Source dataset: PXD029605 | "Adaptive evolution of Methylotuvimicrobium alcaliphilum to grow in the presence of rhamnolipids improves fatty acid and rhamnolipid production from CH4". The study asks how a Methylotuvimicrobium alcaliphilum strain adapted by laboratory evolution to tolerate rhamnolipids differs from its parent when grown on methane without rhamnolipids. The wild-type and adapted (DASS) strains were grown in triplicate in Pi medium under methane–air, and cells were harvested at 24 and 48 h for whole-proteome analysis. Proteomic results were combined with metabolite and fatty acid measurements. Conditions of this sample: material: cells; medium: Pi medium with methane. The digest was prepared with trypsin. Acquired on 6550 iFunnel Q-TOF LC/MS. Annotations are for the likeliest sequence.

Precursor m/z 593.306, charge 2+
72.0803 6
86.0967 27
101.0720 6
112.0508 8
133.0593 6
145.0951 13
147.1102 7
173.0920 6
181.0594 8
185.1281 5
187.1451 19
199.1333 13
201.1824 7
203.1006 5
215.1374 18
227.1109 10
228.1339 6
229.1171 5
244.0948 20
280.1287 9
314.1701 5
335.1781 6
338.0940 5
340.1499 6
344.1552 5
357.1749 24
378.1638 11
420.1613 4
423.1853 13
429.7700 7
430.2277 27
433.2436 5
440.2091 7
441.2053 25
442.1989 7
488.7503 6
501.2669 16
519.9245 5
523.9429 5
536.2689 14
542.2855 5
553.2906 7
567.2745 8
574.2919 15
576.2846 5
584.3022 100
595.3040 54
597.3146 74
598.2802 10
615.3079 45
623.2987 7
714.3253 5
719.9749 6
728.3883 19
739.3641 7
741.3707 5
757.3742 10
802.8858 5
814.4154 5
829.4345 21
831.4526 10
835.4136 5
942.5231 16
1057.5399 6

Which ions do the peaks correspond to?
147.1102 -> y1 +K, 430.2277 -> y4 +PAD, 501.2669 -> y5 +A, 615.3079 -> y6 +N, 728.3883 -> y7 +I, 829.4345 -> y8 +T, 942.5231 -> y9 +I, 1057.5399 -> y10 +D, 244.0948 -> b2 +QD, 357.1749 -> b3 +I, 598.2802 -> y6-NH3, 340.1499 -> b3-NH3, 440.2091 -> b4-H2O, 553.2906 -> b5-H2O, 739.3641 -> b7-NH3, 101.0720 -> a1, 584.3022 -> p-H2O++, 187.1451 -> internal IT-CO, 215.1374 -> internal IT, 228.1339 -> internal IN, 229.1171 -> internal DI, 86.0967 -> imm L/I

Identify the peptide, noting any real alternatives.
* QDITINAPADK: near certain, 99%

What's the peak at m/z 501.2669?
Peak at m/z 501.2669, assigned y5: the last 5 residues (APADK), charge 1+.

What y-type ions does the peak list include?
y1, y4, y5, y6, y7, y8, y9 and y10.